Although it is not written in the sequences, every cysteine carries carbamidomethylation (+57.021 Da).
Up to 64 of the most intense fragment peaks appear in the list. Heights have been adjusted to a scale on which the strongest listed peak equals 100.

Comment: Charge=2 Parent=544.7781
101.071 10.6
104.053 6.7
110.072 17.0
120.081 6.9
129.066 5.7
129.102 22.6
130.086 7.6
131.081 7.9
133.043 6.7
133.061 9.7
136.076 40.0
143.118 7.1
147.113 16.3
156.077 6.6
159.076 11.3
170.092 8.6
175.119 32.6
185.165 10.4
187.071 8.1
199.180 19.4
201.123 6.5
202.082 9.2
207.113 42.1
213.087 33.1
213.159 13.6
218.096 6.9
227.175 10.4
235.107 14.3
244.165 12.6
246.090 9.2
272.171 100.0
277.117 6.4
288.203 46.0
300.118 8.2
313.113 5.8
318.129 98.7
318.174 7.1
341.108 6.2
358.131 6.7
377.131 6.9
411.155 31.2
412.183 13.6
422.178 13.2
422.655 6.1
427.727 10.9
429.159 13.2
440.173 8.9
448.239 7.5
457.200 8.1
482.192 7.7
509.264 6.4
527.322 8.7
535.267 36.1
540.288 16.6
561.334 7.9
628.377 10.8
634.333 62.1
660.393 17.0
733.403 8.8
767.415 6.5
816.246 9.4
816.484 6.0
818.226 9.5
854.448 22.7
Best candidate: AYSNIHDLR
Reliability: 99%
Modified residues: none; Molecular formula: C47H73N15O15; Precursor error: +0.5 ppm; Intensity explained: 24%; Backbone bonds with an ion: 6 of 8; Observed mass: 1087.542 Da; Order not shown by the fragments: N4-I5, H6-D7
Identified fragments: 110.072 immonium H; 136.076 immonium Y; 175.119 y1; 207.113 a2; 235.107 b2; 288.203 y2; 427.727 y7 2+; 509.264 y8 2+; 540.288 y4; 767.415 y6; 854.448 y7

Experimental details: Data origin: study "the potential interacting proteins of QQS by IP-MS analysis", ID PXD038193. Species: Arabidopsis thaliana. Sample details: material: anthers; time: flower stage 12-15; genotype: QQS overexpression (35S:QQS-GFP); extract: anti-GFP immunoprecipitation. Proteolysis: trypsin. The instrument was LTQ, and the fragmentation method was HCD.